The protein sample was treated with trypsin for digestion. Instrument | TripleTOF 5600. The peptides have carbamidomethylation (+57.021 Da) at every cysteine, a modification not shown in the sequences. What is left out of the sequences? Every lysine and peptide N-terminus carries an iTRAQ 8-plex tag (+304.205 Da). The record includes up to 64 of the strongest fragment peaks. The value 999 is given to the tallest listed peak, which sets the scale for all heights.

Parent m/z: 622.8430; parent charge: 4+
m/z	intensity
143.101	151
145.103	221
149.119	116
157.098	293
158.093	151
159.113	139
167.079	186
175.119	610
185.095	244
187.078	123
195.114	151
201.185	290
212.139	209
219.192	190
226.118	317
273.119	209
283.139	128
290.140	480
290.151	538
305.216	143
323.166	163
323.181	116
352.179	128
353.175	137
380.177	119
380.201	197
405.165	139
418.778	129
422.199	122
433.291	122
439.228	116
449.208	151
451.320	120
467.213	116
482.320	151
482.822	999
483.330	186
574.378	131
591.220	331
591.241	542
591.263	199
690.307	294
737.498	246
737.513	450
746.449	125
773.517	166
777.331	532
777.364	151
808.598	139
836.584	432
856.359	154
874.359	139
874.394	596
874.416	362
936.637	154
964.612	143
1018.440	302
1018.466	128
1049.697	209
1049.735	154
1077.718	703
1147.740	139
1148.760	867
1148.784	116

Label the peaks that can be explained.
| m/z | ion |
|---|---|
| 157.098 | int VG |
| 158.093 | y1-NH3 |
| 175.119 | y1 |
| 195.114 | int PP |
| 226.118 | int PQ |
| 273.119 | y2-NH3 |
| 283.139 | int PQG |
| 290.151 | y2 |
| 405.165 | y3 |
| 482.822 | b3²⁺ |
| 591.241 | y5 |
| 690.307 | y6 |
| 737.513 | b1 |
| 777.331 | y7 |
| 808.598 | a2 |
| 836.584 | b2 |
| 874.394 | y8 |
| 936.637 | a3 |
| 1018.440 | y10 |
| 1049.735 | a4 |
| 1077.718 | b4 |
| 1148.760 | b5 |

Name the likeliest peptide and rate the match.
KVQLAPPQGSPSVGEDDR
Est. probability: 0.99
Other contenders: n/a

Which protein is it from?
Tight junction protein 2 (TJP2, A0ABI7ZKL8), residues 227 to 244.

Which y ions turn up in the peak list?
y1, y2, y3, y5, y6, y7, y8 and y10.

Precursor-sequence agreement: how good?
Error -4.6 ppm vs. calculated m/z 622.8458.

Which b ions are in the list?
b1, b2, b3, b4 and b5.